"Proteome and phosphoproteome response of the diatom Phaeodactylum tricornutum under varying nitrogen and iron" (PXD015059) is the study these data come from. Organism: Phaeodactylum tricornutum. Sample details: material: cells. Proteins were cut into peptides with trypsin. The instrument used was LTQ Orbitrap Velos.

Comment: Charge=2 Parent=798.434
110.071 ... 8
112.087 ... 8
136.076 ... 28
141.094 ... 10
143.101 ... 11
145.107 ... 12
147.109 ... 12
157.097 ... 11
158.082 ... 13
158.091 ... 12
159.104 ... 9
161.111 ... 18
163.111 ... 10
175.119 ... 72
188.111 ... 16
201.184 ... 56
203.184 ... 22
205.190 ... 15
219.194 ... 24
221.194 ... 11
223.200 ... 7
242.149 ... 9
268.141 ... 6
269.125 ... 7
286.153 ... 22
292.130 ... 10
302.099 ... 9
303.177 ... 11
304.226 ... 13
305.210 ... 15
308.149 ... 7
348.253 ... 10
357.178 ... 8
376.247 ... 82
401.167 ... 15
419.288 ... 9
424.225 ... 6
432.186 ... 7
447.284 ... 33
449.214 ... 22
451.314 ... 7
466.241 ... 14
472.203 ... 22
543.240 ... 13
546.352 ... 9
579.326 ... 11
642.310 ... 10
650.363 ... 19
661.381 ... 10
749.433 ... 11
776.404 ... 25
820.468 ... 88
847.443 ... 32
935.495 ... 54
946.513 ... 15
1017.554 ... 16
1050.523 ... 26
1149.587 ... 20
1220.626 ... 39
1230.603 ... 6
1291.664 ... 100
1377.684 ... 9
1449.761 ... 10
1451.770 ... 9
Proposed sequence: [iTRAQ8plex]-AAVDDAVALYQR (confidence 0.99)
Modified residues: an iTRAQ 8-plex tag on the N-terminus; Formula: C63[13C]7H114N19[15N]O22; Monoisotopic mass: 1594.8622 Da; Share of listed intensity explained: 61%; Protein: Uncharacterized protein (PTTT1_LOCUS1155, A0A8J9SX38); Protein positions: 2-13; Precursor neutral mass: 1594.853 Da; Order not fixed by the main ion series: none
Annotated peaks:
110.071 ... 8 "?"
112.087 ... 8 "R-NH3 immonium"
136.076 ... 28 "Y immonium"
141.094 ... 10 "?"
143.101 ... 11 "?"
145.107 ... 12 "?"
147.109 ... 12 "?"
157.097 ... 11 "?"
158.082 ... 13 "?"
158.091 ... 12 "y_1-NH3"
159.104 ... 9 "?"
161.111 ... 18 "?"
163.111 ... 10 "?"
175.119 ... 72 "y_1"
188.111 ... 16 "?"
201.184 ... 56 "?"
203.184 ... 22 "?"
205.190 ... 15 "?"
219.194 ... 24 "?"
221.194 ... 11 "?"
223.200 ... 7 "?"
242.149 ... 9 "int. AVA"
268.141 ... 6 "?"
269.125 ... 7 "?"
286.153 ... 22 "y_2-NH3"
292.130 ... 10 "int. YQ"
302.099 ... 9 "int. DDA"
303.177 ... 11 "y_2"
304.226 ... 13 "?"
305.210 ... 15 "cleaved tag"
308.149 ... 7 "?"
348.253 ... 10 "a_1"
357.178 ... 8 "int. DAVA"
376.247 ... 82 "b_1"
401.167 ... 15 "int. AVDD"
419.288 ... 9 "a_2"
424.225 ... 6 "?"
432.186 ... 7 "?"
447.284 ... 33 "b_2"
449.214 ... 22 "y_3-NH3"
451.314 ... 7 "?"
466.241 ... 14 "y_3"
472.203 ... 22 "?"
543.240 ... 13 "?"
546.352 ... 9 "b_3"
579.326 ... 11 "y_4"
642.310 ... 10 "?"
650.363 ... 19 "y_5"
661.381 ... 10 "b_4"
749.433 ... 11 "y_6"
776.404 ... 25 "b_5"
820.468 ... 88 "y_7"
847.443 ... 32 "b_6"
935.495 ... 54 "y_8"
946.513 ... 15 "b_7"
1017.554 ... 16 "b_8"
1050.523 ... 26 "y_9"
1149.587 ... 20 "y_10"
1220.626 ... 39 "y_11"
1230.603 ... 6 "?"
1291.664 ... 100 "?"
1377.684 ... 9 "?"
1449.761 ... 10 "?"
1451.770 ... 9 "?"